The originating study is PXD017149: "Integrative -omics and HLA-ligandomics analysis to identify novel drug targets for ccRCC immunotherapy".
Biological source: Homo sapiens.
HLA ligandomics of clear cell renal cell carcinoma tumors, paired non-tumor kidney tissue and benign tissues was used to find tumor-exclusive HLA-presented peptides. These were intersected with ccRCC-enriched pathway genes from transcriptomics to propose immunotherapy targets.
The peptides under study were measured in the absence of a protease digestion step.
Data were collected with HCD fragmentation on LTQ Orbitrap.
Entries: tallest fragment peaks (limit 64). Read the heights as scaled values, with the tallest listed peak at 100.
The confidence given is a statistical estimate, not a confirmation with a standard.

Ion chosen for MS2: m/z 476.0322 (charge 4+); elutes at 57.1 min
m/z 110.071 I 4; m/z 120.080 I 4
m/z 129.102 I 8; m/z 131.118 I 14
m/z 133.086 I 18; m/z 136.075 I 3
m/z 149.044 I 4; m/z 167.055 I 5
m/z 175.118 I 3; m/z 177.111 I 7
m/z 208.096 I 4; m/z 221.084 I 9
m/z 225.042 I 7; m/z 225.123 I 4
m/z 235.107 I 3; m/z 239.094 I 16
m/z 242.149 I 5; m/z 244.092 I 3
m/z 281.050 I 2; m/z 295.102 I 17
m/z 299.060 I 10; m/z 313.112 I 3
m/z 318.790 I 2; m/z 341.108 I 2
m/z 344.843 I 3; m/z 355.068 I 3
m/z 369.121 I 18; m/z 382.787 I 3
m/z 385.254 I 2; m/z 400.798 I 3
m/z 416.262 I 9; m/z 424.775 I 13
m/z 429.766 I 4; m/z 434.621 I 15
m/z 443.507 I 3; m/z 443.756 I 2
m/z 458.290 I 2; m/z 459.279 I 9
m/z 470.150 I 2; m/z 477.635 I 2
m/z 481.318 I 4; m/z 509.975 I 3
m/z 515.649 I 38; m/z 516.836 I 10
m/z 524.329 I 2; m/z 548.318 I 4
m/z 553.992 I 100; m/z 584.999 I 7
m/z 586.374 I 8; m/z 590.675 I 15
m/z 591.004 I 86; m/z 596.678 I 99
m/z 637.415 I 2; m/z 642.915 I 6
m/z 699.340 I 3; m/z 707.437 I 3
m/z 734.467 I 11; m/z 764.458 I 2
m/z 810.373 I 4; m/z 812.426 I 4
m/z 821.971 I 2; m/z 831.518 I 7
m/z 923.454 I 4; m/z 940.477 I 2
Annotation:
y1 175.118
y3 385.254
y7^2 424.775
y8^2 481.318
y9^2 516.836
y11^3 434.621
y12^3 477.635
y13^3 515.649
y14^3 553.992
y15^3 596.678
b2 242.149
b8 940.477
y4-17 524.329
y5-17 637.415
y6-17 734.467
y7-17 831.518
y7-17^2 416.262
y10-17^2 586.374
y11-17^2 642.915
y12-17^2 707.437
y13-17^2 764.458
y14-17^2 821.971
b2-17 225.123
b8-17 923.454
QD internal 244.092
Sequence: LQDNELRALPPLRLPR - 0.99
Mods: none
Molecular formula: C84H145N27O23
Calculated mass: 1900.1007 Da
Mass error: -0.5 ppm
Bond coverage: 10 of 15
Source protein: Vasorin (VASN, Q6EMK4)
Protein positions: 155-170
Organism: Homo sapiens
Observed mass: 1900.100 Da